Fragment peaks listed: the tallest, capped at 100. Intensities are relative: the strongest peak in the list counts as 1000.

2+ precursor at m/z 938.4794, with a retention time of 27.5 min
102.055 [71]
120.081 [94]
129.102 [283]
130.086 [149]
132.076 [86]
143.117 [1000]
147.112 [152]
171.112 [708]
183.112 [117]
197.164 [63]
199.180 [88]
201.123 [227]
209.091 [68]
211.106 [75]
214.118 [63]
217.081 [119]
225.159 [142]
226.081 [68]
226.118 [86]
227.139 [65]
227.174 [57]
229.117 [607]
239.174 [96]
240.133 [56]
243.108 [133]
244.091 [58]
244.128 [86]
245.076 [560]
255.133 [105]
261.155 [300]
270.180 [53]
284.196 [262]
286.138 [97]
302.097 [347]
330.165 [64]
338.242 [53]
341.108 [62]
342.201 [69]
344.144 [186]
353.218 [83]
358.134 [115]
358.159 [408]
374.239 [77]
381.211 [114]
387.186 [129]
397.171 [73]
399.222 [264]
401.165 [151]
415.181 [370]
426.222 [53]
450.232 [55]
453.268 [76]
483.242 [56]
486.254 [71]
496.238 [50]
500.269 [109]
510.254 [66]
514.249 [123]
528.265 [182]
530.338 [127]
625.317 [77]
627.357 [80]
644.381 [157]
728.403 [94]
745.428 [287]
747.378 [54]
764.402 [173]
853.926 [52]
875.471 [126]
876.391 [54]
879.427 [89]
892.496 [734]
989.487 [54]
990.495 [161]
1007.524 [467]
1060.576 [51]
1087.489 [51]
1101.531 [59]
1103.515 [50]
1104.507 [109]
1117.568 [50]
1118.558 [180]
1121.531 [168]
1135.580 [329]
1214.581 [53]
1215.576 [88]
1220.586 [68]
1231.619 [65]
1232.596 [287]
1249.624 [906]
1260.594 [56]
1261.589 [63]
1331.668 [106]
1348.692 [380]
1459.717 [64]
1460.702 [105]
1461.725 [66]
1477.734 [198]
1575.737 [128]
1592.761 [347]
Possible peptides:
#1 GLIDEVNQDFTNRINK | 99%
Modifications: none
Elemental formula: C80H130N24O28
Share of listed intensity explained: 72%
Bond coverage: 14 of 15
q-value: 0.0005
Protein: Fibrinogen alpha chain (FGA, A0A3Q2HTG2)
Residues: 69-84
Residues the ladder does not order: G1-L2
Explained peaks:
a2: 143.117
y10: 1249.624
y7: 892.496
b2: 171.112
ID internal: 229.117
DE internal: 245.076
y8: 1007.524
IDE internal: 358.159
y11: 1348.692
y13: 1592.761
y9: 1135.580
y2: 261.155
y6: 745.428
y1-H2O: 129.102
b4: 399.222
b3: 284.196
ID-CO internal: 201.123
y12: 1477.734
DEV internal: 344.144
b5: 528.265
y9-NH3: 1118.558
y8-NH3: 990.495
y5: 644.381
y1: 147.112
y1-NH3: 130.086
NQ internal: 243.108
y13-NH3: 1575.737
y4: 530.338
y7-NH3: 875.471
DE-CO internal: 217.081
NQD internal: 358.134
b4-H2O: 381.211
a5: 500.269
y11-NH3: 1331.668
y12-NH3: 1460.702
Imm-F: 120.081
y6-NH3: 728.403
LI-CO internal: 199.180
y2-NH3: 244.128
y5-NH3: 627.357
y3: 374.239
y10++: 625.317
Imm-E: 102.055
LID internal: 342.201
b5-H2O: 510.254
y10-H2O: 1231.619
y12-H2O: 1459.717
VN internal: 214.118
QD internal: 244.091
LI internal: 227.174
y9-H2O: 1117.568

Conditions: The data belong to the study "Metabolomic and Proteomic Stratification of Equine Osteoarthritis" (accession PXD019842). Sample organism: Equus caballus. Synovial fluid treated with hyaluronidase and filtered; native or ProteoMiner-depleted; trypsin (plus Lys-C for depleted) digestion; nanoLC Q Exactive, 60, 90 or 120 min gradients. Recorded for this sample: material: synovial fluid; extract: ProteoMiner depleted. Digestion was done with trypsin. The instrument in this experiment was Q Exactive.